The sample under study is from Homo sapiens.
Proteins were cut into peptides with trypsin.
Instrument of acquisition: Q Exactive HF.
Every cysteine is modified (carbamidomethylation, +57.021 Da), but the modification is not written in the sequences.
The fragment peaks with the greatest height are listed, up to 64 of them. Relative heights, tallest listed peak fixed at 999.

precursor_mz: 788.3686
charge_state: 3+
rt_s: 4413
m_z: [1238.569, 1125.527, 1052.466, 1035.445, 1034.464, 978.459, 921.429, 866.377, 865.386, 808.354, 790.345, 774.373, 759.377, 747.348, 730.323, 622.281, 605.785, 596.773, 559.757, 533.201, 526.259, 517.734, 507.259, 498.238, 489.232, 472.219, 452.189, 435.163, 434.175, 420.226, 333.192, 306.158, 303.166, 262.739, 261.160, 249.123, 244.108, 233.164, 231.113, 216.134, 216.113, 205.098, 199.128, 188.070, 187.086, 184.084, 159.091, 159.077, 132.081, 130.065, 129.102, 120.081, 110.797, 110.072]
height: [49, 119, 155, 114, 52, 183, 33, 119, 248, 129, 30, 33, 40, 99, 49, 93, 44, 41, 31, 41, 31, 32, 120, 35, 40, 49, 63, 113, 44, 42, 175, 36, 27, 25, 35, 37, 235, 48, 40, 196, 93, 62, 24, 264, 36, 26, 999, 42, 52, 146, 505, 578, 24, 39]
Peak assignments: y1 +W (205.098), y2 +K (333.192), y3 +S (420.226), y4 +S (507.259), y5 +D (622.281), y6 +W (808.354), y7 +G (865.386), y8 +L (978.459), y9 +F (1125.527), b4 (452.189), b7 +PPT (747.348), b9++ +FT (498.238), b10 +G (1052.466), b11 +W (1238.569), y1-H2O (187.086), y6-H2O (790.345), b4-H2O (434.175), b4-NH3 (435.163), b7-NH3 (730.323), b9-H2O++ (489.232), b10-H2O (1034.464), b10-NH3 (1035.445), b10-H2O++ (517.734), int TG (159.077), int GW-CO (216.113), int SK (216.134), int TF-H2O (231.113), int FL-CO (233.164), int GW (244.108), int TF (249.123), int FL (261.160), int SSK (303.166), int LGWD (472.219), H immonium (110.072), F immonium (120.081), W immonium (159.091)
Call: QGHEPPTFTGWFLGWDSSKW 0.99
Modifications: none
Chemical formula: C113H147N27O30
Theoretical neutral mass: 2362.0807 Da
Precursor mass error: +1.4 ppm
Bond coverage: 13 of 19
Taxon: Homo sapiens
Measured neutral mass: 2362.084 Da
Order not fixed by the main ion series: Q1-E4, P5-T7, F8-T9